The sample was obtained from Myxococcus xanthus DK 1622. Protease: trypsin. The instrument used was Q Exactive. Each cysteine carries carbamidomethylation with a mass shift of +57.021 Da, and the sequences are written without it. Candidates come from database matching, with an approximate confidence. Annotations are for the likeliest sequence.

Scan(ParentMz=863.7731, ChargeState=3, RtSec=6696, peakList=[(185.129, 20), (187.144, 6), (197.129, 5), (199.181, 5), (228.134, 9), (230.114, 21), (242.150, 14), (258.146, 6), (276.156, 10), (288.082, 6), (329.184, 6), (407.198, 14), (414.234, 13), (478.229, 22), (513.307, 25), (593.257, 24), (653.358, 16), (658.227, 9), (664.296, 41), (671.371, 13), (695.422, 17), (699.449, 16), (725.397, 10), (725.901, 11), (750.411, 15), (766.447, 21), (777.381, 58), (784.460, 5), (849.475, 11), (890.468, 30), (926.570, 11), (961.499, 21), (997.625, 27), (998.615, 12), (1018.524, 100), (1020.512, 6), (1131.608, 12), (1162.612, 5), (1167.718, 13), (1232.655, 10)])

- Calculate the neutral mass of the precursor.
  The value is 2588.297 Da, the product of (m/z − 1.00728) and 3.

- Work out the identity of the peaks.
    276.16 y2 +EK
  407.20 y3 +M
  478.23 y4 +A
  593.26 y5 +D
  664.30 y6 +A
  777.38 y7 +I
  890.47 y8 +I
  961.50 y9 +A
  1018.52 y10 +G
  1131.61 y11 +I
  1232.66 y12 +T
  185.13 b2 +AI
  414.23 b4 +TQ
  513.31 b5 +V
  671.37 b7 +GT
  784.46 b8 +I
  258.15 y2-H2O
  653.36 b7-H2O
  766.45 b8-H2O
  228.13 internal-QV
  230.11 internal-TQ
  242.15 internal-IGA
  329.18 internal-TQV

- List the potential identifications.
  AITQVGTISANGDETIGAIIADAMEK (very strong)

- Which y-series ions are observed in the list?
  y2, y3, y4, y5, y6, y7, y8, y9, y10, y11 and y12.

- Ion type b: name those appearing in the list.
  b2, b4, b5, b7 and b8.

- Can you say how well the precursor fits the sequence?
  The calculated value is m/z 863.7741, and the resulting error is -1.1 ppm.